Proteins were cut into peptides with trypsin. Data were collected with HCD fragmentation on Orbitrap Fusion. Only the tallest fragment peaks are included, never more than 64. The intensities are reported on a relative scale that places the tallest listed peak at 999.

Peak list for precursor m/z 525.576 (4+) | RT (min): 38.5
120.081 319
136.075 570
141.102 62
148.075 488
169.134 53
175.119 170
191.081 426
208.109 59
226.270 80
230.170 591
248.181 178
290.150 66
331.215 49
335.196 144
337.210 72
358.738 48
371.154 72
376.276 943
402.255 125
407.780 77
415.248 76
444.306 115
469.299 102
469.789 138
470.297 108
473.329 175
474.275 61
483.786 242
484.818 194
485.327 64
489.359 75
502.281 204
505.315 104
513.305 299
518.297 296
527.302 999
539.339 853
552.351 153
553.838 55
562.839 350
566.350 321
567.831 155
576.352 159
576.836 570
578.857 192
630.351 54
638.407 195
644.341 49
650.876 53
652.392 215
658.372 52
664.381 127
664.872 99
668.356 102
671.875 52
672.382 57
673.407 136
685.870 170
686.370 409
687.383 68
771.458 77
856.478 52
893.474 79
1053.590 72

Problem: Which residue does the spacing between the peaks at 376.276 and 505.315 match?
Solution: The step is 129.039; glutamate (E) has residue mass 129.043 and matches it.

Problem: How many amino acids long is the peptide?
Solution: Number of residues: 13.

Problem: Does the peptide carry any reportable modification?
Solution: Yes, it is modified: a TMT 6/10/11-plex tag on the N-terminus, a TMT 6/10/11-plex tag on K1 and a TMT 6/10/11-plex tag on K13.

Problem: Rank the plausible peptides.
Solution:
#1 [TMT6plex]-K[TMT6plex]VQPGYPVVPAEK[TMT6plex] [confident, 99%]

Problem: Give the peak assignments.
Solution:
376.276	y1
505.315	y2
576.352	y3
673.407	y4
337.210	y4²⁺
407.780	b3²⁺
484.818	b5²⁺
566.350	b6²⁺
136.075	imm Y
230.170	whole tag